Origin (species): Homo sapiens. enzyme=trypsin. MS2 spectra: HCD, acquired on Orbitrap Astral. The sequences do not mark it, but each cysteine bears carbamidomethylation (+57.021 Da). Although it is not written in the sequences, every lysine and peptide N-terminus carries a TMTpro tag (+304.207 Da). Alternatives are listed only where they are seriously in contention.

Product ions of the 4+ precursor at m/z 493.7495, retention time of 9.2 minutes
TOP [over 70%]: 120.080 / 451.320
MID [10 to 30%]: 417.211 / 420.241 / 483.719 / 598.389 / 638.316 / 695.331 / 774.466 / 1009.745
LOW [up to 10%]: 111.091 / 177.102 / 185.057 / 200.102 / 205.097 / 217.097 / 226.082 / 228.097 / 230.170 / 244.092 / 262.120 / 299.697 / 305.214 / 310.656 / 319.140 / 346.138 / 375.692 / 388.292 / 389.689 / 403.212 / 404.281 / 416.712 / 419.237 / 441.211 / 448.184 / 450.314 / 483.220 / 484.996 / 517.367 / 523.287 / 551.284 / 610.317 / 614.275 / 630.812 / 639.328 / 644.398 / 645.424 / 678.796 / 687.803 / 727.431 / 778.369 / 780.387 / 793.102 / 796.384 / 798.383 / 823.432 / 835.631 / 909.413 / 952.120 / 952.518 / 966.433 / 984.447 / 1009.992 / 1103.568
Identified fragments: 120.080 is imm. F, 177.102 is internal GF-CO, 205.097 is internal GF, 226.082 is internal NE-H2O, 244.092 is internal NE, 262.120 is internal FN, 299.697 is y2^2+, 305.214 is cleaved tag, 319.140 is internal GFN, 420.241 is b1, 448.184 is internal GFNE, 451.320 is y1, 523.287 is y6^2+, 551.284 is b2, 598.389 is y2, 610.317 is a3, 630.812 is y8-NH3^2+, 638.316 is b3, 639.328 is y8^2+, 695.331 is b4, 727.431 is y3, 778.369 is b5-H2O, 796.384 is b5, 909.413 is b6-H2O, 966.433 is b7-H2O, 984.447 is b7
Putative peptide: DMSGTMGFNEFK
Probability correct: 99%
PTMs: only the fixed ones
Chemical formula: C74[13C]14H136N16[15N]4O26S2
Calculated monoisotopic mass: 1970.9727 Da
Precursor error: -1.9 ppm
Intensity explained: 66%
Backbone bonds with an ion: 10 of 11
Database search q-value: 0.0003
From protein: Sorcin (SRI, P30626)
Position in protein: 85-96
Order not shown by the fragments: F8-N9